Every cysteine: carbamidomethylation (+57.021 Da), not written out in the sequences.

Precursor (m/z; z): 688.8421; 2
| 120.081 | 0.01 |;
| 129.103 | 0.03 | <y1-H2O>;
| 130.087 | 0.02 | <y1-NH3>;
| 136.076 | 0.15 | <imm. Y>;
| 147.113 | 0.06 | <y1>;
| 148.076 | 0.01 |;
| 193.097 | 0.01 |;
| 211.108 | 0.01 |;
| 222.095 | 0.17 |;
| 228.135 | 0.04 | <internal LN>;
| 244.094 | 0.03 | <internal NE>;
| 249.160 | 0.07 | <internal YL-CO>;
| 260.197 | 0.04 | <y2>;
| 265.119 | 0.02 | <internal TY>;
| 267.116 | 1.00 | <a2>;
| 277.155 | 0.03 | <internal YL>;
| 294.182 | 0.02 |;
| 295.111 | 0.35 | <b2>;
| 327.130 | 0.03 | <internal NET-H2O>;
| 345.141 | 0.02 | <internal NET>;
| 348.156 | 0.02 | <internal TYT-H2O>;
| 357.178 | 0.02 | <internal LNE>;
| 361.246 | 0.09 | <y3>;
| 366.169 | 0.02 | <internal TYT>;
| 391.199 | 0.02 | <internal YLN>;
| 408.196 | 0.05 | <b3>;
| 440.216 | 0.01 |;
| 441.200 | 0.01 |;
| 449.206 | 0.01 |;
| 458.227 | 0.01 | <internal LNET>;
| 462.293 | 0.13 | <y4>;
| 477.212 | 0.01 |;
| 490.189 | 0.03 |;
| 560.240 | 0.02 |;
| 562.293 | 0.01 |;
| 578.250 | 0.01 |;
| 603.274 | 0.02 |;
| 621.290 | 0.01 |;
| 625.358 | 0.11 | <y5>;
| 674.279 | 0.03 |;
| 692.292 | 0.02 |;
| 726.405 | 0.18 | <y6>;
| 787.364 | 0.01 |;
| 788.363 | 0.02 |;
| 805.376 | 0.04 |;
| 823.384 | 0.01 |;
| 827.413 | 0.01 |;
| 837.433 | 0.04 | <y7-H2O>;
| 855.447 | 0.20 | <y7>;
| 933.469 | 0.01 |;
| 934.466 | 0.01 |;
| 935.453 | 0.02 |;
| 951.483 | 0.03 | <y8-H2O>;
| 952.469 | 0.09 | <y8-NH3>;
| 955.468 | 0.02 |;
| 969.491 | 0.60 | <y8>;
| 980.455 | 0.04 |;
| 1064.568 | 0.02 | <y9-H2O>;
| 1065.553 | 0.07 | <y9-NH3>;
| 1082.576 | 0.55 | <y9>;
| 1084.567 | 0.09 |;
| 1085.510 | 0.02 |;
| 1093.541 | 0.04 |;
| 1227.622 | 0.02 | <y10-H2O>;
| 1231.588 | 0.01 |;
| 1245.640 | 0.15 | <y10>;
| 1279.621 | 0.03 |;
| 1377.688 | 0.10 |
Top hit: MYLNETYTTLK
Posterior probability: 0.99
Lower-ranked matches: nothing close
Mods: none
Formula: C62H97N13O20S
Precursor error: +0.2 ppm
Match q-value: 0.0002
Source protein: Beta-galactosidase (LOC113504558, A0A7E5WQU6)
Protein positions: 2251-2261
Measured neutral mass: 1375.670 Da
Order not fixed by the main ion series: none

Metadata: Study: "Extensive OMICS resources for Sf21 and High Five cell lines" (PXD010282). Species in the dataset: Spodoptera frugiperda and Trichoplusia ni. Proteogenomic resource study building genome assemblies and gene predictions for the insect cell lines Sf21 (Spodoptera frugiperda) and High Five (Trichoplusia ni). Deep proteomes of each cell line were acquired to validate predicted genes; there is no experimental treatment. Experimental condition: strain: High Five; material: cells; extract: tryptic peptides, high pH reversed-phase prefractionated; method: MaxQuant Andromeda peak list, HCD FTMS. Digestion: trypsin. These are deconvoluted peaks, so an ion of higher charge, the precursor included, can appear at its 1+ m/z.